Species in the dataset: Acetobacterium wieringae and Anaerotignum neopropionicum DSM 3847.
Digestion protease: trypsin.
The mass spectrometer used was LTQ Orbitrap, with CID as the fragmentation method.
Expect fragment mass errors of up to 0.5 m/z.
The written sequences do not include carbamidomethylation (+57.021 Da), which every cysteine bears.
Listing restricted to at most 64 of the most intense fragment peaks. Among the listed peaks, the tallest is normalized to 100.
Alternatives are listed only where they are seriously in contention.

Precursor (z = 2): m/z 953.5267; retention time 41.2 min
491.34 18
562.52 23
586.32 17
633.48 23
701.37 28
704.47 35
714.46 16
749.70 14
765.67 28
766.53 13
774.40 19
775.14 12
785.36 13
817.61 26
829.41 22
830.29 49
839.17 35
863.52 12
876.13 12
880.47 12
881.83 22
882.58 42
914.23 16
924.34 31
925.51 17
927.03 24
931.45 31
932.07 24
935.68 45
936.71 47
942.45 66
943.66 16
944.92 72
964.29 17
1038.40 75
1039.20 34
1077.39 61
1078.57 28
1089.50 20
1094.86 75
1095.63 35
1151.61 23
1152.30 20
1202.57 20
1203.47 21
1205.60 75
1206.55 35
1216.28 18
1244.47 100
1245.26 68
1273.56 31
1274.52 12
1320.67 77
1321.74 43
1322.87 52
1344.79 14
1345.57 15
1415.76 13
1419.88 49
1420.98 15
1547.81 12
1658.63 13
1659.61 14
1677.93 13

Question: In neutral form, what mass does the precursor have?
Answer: The expression (m/z − 1.00728) × 2 evaluates to 1905.039 Da.

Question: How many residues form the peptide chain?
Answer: It contains 18 residues.

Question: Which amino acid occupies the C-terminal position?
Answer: Lysine, i.e. K.

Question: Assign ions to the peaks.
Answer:
y13+: 1320.67
y12+: 1205.60
b8+: 942.45
y11+: 1077.39
y14+: 1419.88
y13+ iso1: 1321.74
y12+ iso1: 1206.55
y16++: 839.17
y8+: 704.47
b11+: 1273.56
b8-H2O+: 924.34
b6+: 701.37
y11+ iso1: 1078.57
y9+: 817.61
y7+: 633.48
b7+: 829.41
b9+: 1089.50
b10+: 1202.57
y15++: 774.40
y5+: 491.34
y10+: 964.29
b5+: 586.32
y14+ iso1: 1420.98
b12+: 1344.79
b13+: 1415.76
b16+: 1658.63
b17++: 880.47
b11+ iso1: 1274.52
y15+: 1547.81

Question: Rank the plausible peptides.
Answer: TQEQVDKIFLAAATAATK
Match probability: 0.90

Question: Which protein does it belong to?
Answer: Aldehyde-alcohol dehydrogenase (adhE, A0A136WFY6, Anaerotignum neopropionicum), residues 43 to 60.

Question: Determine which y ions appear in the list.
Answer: y5, y7, y8, y9, y10, y11, y12, y13, y14, y15 and y16.